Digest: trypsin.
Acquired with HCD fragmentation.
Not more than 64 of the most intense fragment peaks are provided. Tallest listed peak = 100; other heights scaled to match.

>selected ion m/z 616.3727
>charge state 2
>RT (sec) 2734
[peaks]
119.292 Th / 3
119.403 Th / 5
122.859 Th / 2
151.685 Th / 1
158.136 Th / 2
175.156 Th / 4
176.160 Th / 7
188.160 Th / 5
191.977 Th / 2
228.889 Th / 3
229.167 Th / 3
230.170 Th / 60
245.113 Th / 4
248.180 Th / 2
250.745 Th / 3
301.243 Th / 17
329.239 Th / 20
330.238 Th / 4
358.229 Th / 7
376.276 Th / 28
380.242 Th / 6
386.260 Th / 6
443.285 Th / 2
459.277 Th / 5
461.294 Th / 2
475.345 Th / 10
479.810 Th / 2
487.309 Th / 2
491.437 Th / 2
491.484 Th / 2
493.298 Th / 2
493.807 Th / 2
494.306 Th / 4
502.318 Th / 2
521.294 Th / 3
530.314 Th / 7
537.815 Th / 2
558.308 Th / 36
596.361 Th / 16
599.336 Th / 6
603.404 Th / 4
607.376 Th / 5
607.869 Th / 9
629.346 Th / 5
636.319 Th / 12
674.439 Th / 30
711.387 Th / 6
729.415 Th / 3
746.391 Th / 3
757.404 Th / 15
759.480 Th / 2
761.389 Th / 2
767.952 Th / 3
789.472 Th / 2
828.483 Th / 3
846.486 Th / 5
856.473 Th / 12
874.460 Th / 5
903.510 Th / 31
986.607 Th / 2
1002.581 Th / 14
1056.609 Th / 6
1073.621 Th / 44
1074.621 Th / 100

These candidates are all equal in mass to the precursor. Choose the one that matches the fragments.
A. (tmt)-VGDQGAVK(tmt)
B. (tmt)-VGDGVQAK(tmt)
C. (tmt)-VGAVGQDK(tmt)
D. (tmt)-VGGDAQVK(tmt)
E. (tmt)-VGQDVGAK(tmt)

D = (tmt)-VGGDAQVK(tmt).

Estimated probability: 99%
Ion assignments: 376.276: y1 | 475.345: y2 | 603.404: y3 | 674.439: y4 | 789.472: y5 | 846.486: y6 | 903.510: y7 | 329.239: b1 | 386.260: b2 | 443.285: b3 | 558.308: b4 | 629.346: b5 | 757.404: b6 | 856.473: b7 | 828.483: y6-H2O | 301.243: a1 | 530.314: a4 | 230.170: tag ion